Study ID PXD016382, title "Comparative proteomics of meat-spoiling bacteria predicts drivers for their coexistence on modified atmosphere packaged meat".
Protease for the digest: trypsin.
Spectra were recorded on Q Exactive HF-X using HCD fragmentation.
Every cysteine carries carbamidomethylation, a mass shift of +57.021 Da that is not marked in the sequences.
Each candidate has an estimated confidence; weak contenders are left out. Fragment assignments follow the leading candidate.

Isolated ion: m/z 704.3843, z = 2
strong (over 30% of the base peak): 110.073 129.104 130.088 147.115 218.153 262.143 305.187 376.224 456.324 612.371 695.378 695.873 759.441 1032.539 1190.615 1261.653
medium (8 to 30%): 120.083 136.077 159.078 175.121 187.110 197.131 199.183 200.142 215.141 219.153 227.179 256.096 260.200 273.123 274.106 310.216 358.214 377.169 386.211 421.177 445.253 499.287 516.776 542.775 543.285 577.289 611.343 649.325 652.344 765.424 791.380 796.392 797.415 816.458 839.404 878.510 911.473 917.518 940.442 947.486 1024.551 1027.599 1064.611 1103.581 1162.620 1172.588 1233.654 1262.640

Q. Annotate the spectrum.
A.
y1 +K: 147.115
y2 +A: 218.153
y3 +S: 305.187
y4 +A: 376.224
y7 +GTD: 649.325
y8 +F: 796.392
b4: 499.287
b5 +I: 612.371
b6 +F: 759.441
b7 +G: 816.458
b8 +T: 917.518
b9 +D: 1032.539
b9^2+: 516.776
b10 +A: 1103.581
b11 +S: 1190.615
b12 +A: 1261.653
y1-H2O: 129.104
y1-NH3: 130.088
y2-H2O: 200.142
y4-H2O: 358.214
y12-H2O: 1233.654
b10-H2O^2+: 543.285
a11: 1162.620
p-H2O^2+: 695.378
p-NH3^2+: 695.873
GT internal: 159.078
GTD-H2O internal: 256.096
GTD internal: 274.106
FGTD internal: 421.177
immonium F: 120.083

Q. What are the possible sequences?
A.
- RGVWIFGTDASAK | 0.99
Likely co-fragmented peptide: KGDTIATIGGLHGVVDSIDDK (3+, m/z 704.38): y2 262.143, y3 377.169, y5 577.289, y9 947.486, b11 1027.599